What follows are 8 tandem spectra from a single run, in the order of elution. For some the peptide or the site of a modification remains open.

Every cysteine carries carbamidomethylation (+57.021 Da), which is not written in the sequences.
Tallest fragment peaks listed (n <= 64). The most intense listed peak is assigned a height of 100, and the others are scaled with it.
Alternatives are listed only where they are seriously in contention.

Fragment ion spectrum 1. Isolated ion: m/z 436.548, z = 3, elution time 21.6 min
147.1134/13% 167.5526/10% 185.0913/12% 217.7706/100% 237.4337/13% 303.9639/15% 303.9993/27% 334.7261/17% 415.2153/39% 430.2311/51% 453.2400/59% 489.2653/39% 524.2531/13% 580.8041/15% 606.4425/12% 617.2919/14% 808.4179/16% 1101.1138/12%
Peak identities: 147.1134 = y1+ +K | 430.2311 = y4+ +PGE | 808.4179 = y7+ +SYK | 453.2400 = y8++ +P | 580.8041 = y11++ +PSA | 415.2153 = precursor-CH4SO+++
Plausible peptides:
  M[Oxidation]PSAPSYKPGEK, 90%
Order not fixed by the main ion series: P2-A4, S6-K8, P9-E11

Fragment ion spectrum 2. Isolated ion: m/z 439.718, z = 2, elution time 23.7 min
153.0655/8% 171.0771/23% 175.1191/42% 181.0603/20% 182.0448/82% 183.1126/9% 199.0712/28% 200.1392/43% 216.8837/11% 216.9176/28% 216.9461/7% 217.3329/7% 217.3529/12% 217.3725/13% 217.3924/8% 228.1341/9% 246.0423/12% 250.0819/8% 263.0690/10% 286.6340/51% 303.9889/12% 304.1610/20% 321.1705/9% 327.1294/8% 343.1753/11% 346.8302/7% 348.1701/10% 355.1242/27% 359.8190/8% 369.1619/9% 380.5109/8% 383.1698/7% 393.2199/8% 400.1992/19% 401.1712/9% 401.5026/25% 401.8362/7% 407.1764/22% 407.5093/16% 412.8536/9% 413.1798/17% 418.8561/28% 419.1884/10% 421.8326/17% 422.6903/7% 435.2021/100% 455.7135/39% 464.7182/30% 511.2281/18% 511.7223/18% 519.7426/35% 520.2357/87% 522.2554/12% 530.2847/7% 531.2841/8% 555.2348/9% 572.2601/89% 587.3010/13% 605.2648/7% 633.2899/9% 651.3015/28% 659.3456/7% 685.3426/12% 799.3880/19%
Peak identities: 393.2199 = y3+ +M[Oxidation]VK | 522.2554 = y4+ +E | 651.3015 = y5+ +E | 228.1341 = b2+ +NL | 587.3010 = y5-CH4SO+ | 633.2899 = y5-H2O+ | 200.1392 = a2+
Plausible peptides:
  NLEEM[Oxidation]VK, 90%
Order not fixed by the main ion series: N1-L2, M5-K7

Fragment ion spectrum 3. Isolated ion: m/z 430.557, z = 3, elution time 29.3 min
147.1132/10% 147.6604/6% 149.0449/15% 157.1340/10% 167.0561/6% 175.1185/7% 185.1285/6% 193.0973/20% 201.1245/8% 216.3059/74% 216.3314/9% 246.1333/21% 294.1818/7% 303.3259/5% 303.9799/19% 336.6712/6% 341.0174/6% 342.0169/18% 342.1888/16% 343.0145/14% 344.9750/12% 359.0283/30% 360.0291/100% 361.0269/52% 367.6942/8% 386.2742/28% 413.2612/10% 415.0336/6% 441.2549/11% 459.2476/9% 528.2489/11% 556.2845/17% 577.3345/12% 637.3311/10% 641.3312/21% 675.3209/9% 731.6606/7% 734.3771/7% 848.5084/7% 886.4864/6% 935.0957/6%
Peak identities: 147.1132 = y1+ +K | 294.1818 = y2+ +F | 637.3311 = y6+ | 734.3771 = y7+ +P | 367.6942 = y7++ | 342.1888 = b4+ | 441.2549 = b5+ +V | 556.2845 = b6+ +D | 413.2612 = a5+
Plausible peptides:
  RGAGVDPSNAAFK, 90%
Order not fixed by the main ion series: R1-G4, S8-A11

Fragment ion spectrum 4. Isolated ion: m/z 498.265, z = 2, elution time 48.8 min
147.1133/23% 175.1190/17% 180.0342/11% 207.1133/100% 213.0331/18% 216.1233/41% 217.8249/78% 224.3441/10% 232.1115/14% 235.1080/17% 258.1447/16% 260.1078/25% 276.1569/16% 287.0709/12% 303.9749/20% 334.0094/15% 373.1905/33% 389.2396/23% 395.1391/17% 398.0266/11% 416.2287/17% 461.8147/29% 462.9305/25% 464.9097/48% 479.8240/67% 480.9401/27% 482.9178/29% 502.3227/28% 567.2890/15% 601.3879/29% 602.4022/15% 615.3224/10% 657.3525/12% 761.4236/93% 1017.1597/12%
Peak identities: 147.1133 = y1+ +K | 276.1569 = y2+ +E | 389.2396 = y3+ +L | 502.3227 = y4+ +I | 601.3879 = y5+ +V | 761.4236 = y6+ +C | 235.1080 = b2+ +AY | 395.1391 = b3+ +C | 258.1447 = y2-H2O+ | 207.1133 = a2+ | 373.1905 = internal-CVI
Plausible peptides:
  AYCVILEK, 99%
Order not fixed by the main ion series: A1-Y2

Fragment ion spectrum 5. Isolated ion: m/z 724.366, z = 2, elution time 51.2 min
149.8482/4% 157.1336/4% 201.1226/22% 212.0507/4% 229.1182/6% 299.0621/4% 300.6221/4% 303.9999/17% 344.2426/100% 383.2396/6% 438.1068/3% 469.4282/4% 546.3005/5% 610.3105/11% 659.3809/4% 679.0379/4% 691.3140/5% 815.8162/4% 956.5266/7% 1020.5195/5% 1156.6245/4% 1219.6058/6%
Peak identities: 383.2396 = y3+ +HVK | 546.3005 = y4+ +Y | 659.3809 = y5+ +L | 1020.5195 = y8+ +DM[Oxidation]V | 1219.6058 = y10+ +AQ | 610.3105 = y10++ | 229.1182 = b2+ +DI | 201.1226 = a2+
Plausible peptides:
  DIAQDM[Oxidation]VLYHVK, 90%
Order not fixed by the main ion series: D1-I2, A3-Q4, D5-V7, H10-K12

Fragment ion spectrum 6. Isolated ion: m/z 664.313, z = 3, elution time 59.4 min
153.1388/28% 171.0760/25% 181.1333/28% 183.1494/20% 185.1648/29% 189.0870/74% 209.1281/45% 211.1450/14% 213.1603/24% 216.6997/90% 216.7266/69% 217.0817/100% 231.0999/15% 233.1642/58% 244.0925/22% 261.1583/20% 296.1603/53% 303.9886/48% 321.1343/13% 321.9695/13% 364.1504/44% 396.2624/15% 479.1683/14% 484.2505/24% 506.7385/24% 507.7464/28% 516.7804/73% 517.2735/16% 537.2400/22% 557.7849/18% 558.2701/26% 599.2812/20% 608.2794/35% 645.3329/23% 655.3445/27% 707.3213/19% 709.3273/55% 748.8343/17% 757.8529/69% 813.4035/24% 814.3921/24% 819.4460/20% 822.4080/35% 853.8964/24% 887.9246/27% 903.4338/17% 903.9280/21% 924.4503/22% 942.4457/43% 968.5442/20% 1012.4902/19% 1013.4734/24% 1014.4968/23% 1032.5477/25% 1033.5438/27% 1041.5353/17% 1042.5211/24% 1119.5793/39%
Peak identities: 484.2505 = y4+ | 599.2812 = y5+ +D | 813.4035 = y7+ +TI | 942.4457 = y8+ +E | 1041.5353 = y9+ +V | 757.8529 = y13++ | 814.3921 = y14++ +I | 887.9246 = y15++ +F | 217.0817 = b2+ +SE | 364.1504 = b3+ +F | 707.3213 = b6+ +ITE | 924.4503 = y8-H2O+ | 748.8343 = y13-H2O++ | 189.0870 = a2+
Plausible peptides:
  SEFITEDQVETIDHAEK, 99%
Order not fixed by the main ion series: S1-E2, T5-E6, D7-Q8, T11-I12, H14-K17

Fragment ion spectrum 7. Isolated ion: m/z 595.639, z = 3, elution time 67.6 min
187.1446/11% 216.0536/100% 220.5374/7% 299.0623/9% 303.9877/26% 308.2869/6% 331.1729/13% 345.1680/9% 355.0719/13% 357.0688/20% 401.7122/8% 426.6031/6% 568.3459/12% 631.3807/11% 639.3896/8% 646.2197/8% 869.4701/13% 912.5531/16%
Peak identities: 631.3807 = y6+ | 912.5531 = y9+ +PAI | 646.2197 = b6+
Plausible peptides:
  ANEESDVQPAISLIGNK, 60%
  other, 40%

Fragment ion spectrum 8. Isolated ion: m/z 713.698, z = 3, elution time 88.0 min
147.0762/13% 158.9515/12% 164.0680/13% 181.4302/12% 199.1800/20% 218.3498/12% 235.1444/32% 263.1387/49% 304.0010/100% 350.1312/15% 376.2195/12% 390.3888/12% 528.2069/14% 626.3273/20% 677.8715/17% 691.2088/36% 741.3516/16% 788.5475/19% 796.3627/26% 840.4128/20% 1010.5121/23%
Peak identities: 626.3273 = y6+ | 741.3516 = y7+ +D | 840.4128 = y8+ +V | 1010.5121 = y10+ +GL | 263.1387 = b2+ +VY | 376.2195 = b3+ +L | 235.1444 = a2+ | 350.1312 = internal-YEG
Plausible peptides:
  VYLIYEGYQGLVDGGDHIK, 90%
Order not fixed by the main ion series: V1-Y2, I4-Q9, G10-L11, G14-K19

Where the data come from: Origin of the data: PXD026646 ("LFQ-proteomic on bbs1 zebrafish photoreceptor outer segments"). Source species: Danio rerio. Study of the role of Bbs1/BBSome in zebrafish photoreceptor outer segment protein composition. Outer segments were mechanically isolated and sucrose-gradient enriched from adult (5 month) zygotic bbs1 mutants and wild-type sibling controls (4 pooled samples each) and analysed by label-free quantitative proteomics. Digestion: trypsin. Instrument = Q Exactive HF; fragmentation = HCD.